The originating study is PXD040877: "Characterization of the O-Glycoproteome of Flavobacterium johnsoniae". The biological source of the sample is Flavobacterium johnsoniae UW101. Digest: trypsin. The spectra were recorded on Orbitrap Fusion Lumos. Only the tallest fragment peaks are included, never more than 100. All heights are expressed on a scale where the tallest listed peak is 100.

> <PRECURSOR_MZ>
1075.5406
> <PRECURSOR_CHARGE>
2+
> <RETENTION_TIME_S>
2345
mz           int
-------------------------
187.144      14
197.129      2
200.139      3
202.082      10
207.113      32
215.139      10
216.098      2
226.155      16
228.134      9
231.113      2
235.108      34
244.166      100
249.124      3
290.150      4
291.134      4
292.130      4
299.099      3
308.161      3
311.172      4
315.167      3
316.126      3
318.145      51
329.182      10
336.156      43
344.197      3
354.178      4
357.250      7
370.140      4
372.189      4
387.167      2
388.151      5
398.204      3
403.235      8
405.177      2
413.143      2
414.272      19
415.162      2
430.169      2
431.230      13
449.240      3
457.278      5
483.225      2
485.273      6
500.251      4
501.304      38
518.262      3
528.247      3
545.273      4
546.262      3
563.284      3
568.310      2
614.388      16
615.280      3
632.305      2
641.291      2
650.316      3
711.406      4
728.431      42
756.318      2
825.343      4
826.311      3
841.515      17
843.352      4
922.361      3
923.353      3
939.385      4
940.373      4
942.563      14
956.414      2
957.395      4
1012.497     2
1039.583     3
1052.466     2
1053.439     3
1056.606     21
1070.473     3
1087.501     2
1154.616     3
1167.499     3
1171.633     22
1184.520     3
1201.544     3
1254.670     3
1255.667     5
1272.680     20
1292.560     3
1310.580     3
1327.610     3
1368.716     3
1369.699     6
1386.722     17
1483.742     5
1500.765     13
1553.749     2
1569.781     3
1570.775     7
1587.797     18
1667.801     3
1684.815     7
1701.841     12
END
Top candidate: SFTLNSNNTDNTINLSGLPK
Conf.: firm
Alternatives: -
PTMs: none
Molecular formula: C91H148N26O34
Theoretical neutral mass: 2149.0651 Da
Share of listed intensity explained: 82%
Cleavages seen: 17 of 19
Precursor neutral mass: 2149.067 Da
Order not fixed by the main ion series: S1-F2, P19-K20
Annotation: 187.144: int TL-CO, 197.129: int TL-H2O, 200.139: int LN-CO, 202.082: int NS, 207.113: a2, 215.139: int TL, 216.098: int NT, 226.155: y2-H2O, 228.134: int LN, 231.113: int FT-H2O, 235.108: b2, 244.166: y2, 249.124: int FT, 308.161: a3, 311.172: int TLN-H2O, 315.167: int LNS, 316.126: int NSN, 318.145: b3-H2O, 329.182: int TLN, 336.156: b3, 357.250: y3, 372.189: int NLSG, 414.272: y4, 430.169: int NSNN, 431.230: b4-H2O, 449.240: b4, 501.304: y5, 545.273: b5-H2O, 546.262: b5-NH3, 563.284: b5, 614.388: y6, 632.305: b6-H2O, 650.316: b6, 711.406: y7-NH3, 728.431: y7, 841.515: y8, 942.563: y9, 1039.583: y10-NH3, 1056.606: y10, 1154.616: y11-NH3, 1171.633: y11, 1254.670: y12-H2O, 1272.680: y12, 1368.716: y13-H2O, 1369.699: y13-NH3, 1386.722: y13, 1483.742: y14-NH3, 1500.765: y14, 1569.781: y15-H2O, 1570.775: y15-NH3, 1587.797: y15, 1684.815: y16-NH3, 1701.841: y16